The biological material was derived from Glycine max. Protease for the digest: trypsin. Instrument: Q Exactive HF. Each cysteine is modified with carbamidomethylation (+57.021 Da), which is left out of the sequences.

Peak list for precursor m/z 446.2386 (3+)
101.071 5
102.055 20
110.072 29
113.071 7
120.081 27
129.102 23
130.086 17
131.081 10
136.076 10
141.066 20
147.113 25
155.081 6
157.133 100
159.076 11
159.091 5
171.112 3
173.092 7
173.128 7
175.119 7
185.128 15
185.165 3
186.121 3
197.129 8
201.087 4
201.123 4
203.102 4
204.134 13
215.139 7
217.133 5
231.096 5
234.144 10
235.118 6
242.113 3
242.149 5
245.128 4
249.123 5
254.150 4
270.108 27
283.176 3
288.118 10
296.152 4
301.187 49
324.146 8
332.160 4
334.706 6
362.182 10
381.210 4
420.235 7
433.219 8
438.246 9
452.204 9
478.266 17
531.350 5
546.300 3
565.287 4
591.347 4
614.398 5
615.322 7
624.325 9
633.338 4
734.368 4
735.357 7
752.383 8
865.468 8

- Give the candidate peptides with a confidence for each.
  AIGTEIQWHPGK
Match confidence: secure

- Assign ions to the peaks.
  a2 157.133, y3 301.187, H immonium 110.072, int. GTE-H2O 270.108, y1 147.113, y1-H2O 129.102, int. GT-H2O 141.066, E immonium 102.055, y1-NH3 130.086, b2 185.128, y2 204.134, int. GT 159.076, int. GTE 288.118, int. GT-CO 131.081, int. QWH 452.204, y4 438.246, y5 624.325, int. WH 324.146, y6 752.383, y7 865.468, y6-NH3 735.357, y4-H2O 420.235, int. PG 155.081, int. HP 235.118, W immonium 159.091, Q immonium 101.071, b3 242.149, int. TE 231.096, int. WH-CO 296.152, y11++ 633.338, int. IQWH 565.287, int. TE-CO 203.102, y3-H2O 283.176, int. IG 171.112

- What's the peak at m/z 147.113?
  Ion: y1. m/z: 147.113. Corresponds to the last residue (K), charge 1+.